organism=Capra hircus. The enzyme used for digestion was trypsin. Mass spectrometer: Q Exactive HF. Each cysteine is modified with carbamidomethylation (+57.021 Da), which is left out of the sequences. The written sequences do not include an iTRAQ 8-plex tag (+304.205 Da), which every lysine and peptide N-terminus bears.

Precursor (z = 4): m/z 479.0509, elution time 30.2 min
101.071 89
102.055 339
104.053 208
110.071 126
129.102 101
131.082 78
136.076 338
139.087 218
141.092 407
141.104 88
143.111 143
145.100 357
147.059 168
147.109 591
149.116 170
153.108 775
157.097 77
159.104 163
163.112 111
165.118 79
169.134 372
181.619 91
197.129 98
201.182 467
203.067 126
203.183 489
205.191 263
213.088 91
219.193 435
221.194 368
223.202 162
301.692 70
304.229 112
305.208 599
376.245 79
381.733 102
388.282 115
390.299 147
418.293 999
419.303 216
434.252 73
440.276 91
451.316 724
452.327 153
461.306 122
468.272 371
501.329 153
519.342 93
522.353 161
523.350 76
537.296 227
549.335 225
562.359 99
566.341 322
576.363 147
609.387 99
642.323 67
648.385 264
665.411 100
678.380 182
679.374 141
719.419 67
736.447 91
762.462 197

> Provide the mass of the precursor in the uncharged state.
Taking the proton mass 1.00728 off the m/z and then multiplying by 4 gives 1912.174 Da.

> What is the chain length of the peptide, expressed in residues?
Residue count: 9.

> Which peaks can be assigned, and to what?
102.055 imm(E); 305.208 whole tag; 381.733 y(4)²⁺; 390.299 a(1); 418.293 b(1); 451.316 y(1); 501.329 b(2)-H2O; 519.342 b(2); 566.341 y(2); 576.363 b(5)²⁺; 648.385 b(3); 665.411 y(3); 719.419 b(4); 762.462 y(4)

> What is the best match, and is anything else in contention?
  LTEAKPVDK	confident, 99%

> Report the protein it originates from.
Large ribosomal subunit protein bL12m (MRPL12, A0A452GBH0), residues 134 to 142; the same sequence is also encoded elsewhere (other genes: 2).

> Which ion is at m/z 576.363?
What appears at m/z 576.363 is b(5)²⁺, namely the first 5 residues (LTEAK), charge 2+.